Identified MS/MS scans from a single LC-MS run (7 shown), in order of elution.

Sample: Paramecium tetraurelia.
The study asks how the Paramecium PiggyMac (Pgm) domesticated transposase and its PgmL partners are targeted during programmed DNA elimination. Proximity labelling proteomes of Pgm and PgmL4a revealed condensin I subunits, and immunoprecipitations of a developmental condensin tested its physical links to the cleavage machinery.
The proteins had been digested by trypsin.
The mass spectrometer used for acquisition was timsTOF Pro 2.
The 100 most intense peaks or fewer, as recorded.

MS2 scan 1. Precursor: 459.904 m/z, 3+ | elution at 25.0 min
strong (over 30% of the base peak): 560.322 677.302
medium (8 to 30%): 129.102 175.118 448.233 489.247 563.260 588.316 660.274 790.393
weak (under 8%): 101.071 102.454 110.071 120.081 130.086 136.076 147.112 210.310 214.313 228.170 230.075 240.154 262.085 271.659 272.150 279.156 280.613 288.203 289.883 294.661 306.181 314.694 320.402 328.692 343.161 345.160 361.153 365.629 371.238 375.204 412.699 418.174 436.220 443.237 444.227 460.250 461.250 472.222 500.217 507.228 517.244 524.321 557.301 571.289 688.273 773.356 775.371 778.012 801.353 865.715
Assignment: VKM[Oxidation]NVLNDC[Carbamidomethyl]LR
P(correct): 99%
Elemental formula: C56H100N18O18S2; Intensity explained: 75%; Precursor neutral mass: 1376.690 Da
Assignments: [(175.118, "y1 +R"), (288.203, "y2 +L"), (448.233, "y3 +C[Carbamidomethyl]"), (563.260, "y4 +D"), (677.302, "y5 +N"), (790.393, "y6 +L"), (228.170, "b2 +VK"), (375.204, "b3 +M[Oxidation]"), (489.247, "b4 +N"), (588.316, "b5 +V"), (294.661, "b5^2"), (660.274, "y5-NH3"), (773.356, "y6-NH3"), (472.222, "b4-NH3"), (524.321, "b5-CH4SO"), (571.289, "b5-NH3"), (461.250, "a4"), (560.322, "a5"), (230.075, "internal ND"), (262.085, "internal M[Oxidation]N"), (343.161, "internal LND"), (361.153, "internal M[Oxidation]NV")]

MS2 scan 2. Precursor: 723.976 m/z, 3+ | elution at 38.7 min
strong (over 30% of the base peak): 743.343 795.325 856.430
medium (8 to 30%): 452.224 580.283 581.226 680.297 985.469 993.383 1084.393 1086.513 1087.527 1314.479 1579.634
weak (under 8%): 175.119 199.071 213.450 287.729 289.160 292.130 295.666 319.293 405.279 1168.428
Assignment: HAQDEVDC[Carbamidomethyl]ETEIYQYNR
P(correct): 99%
Elemental formula: C90H132N26O35S; Intensity explained: 85%; Precursor neutral mass: 2168.906 Da
Assignments: [(175.119, "y1 +R"), (289.160, "y2 +N"), (452.224, "y3 +Y"), (580.283, "y4 +Q"), (743.343, "y5 +Y"), (856.430, "y6 +I"), (985.469, "y7 +E"), (1086.513, "y8 +T"), (581.226, "b5"), (680.297, "b6 +V"), (795.325, "b7 +D"), (1084.393, "b9 +C[Carbamidomethyl]E"), (1314.479, "b11 +TE"), (1168.428, "b10-NH3"), (292.130, "internal YQ")]

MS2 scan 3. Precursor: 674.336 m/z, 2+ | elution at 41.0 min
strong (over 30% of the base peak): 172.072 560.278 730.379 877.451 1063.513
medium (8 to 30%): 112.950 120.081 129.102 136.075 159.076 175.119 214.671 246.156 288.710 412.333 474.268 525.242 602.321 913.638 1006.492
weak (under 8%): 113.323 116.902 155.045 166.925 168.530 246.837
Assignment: GNLGEFQQEVAR
P(correct): 99%
Elemental formula: C57H90N18O20; Intensity explained: 66%; Precursor neutral mass: 1346.657 Da
Assignments: [(175.119, "y1 +R"), (246.156, "y2 +A"), (474.268, "y4 +EV"), (602.321, "y5 +Q"), (730.379, "y6 +Q"), (877.451, "y7 +F"), (1006.492, "y8 +E"), (1063.513, "y9 +G"), (172.072, "b2 +GN"), (155.045, "b2-NH3"), (120.081, "Imm-F")]

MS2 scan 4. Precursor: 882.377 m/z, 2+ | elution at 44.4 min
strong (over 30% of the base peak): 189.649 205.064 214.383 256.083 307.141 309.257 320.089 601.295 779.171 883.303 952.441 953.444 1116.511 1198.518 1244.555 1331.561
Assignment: M[Oxidation]GDLSEYSSSAEAIC[Carbamidomethyl]K
P(correct): 90%
Elemental formula: C71H114N18O30S2; Intensity explained: 50%; Precursor neutral mass: 1762.739 Da
Assignments: [(307.141, "y2 +C[Carbamidomethyl]K"), (952.441, "y9"), (1244.555, "y11 +EY"), (1331.561, "y12 +S"), (205.064, "b2 +M[Oxidation]G"), (320.089, "b3 +D"), (953.444, "y9 isotope")]

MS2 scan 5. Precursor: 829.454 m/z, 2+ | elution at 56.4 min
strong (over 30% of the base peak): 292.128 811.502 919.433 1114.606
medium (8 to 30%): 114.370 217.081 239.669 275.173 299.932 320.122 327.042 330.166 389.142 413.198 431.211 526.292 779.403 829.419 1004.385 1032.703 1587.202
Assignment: SELTIDSTPQIVVQK
P(correct): 90%
Elemental formula: C72H124N18O26; Intensity explained: 42%; Precursor neutral mass: 1656.893 Da
Assignments: [(275.173, "y2 +QK"), (811.502, "y7"), (1114.606, "y10 +DST"), (217.081, "b2 +SE"), (330.166, "b3 +L"), (431.211, "b4 +T"), (413.198, "b4-H2O"), (526.292, "b5-H2O")]

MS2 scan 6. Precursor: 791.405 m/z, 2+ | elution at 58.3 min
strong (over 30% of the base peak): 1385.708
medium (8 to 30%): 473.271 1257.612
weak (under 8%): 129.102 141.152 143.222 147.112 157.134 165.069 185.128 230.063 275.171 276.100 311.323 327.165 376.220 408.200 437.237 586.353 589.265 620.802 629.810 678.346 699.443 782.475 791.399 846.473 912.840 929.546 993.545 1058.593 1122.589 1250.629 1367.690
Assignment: LAM[Oxidation]QEFM[Oxidation]ILPTGAK
P(correct): 90%
Elemental formula: C70H116N16O21S2; Intensity explained: 21%; Precursor neutral mass: 1580.795 Da
Assignments: [(147.112, "y1 +K"), (275.171, "y3 +GA"), (376.220, "y4 +T"), (473.271, "y5 +P"), (586.353, "y6 +L"), (699.443, "y7 +I"), (846.473, "y8 +M[Oxidation]"), (993.545, "y9 +F"), (1122.589, "y10 +E"), (1250.629, "y11 +Q"), (185.128, "b2 +LA"), (589.265, "b5 +M[Oxidation]QE"), (129.102, "y1-H2O"), (782.475, "y8-CH4SO"), (929.546, "y9-CH4SO"), (1058.593, "y10-CH4SO"), (157.134, "a2"), (791.399, "precursor^2")]

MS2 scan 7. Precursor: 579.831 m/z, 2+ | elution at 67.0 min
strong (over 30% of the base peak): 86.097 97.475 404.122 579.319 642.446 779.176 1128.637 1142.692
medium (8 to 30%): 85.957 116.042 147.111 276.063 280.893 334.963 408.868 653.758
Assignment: C[Carbamidomethyl]DQIVLGLLK
P(correct): 90%
Elemental formula: C51H91N13O15S; Intensity explained: 27%; Precursor neutral mass: 1157.647 Da
Assignments: [(147.111, "y1 +K"), (642.446, "y6"), (276.063, "b2 +C[Carbamidomethyl]D"), (404.122, "b3 +Q"), (86.097, "Imm-L/I")]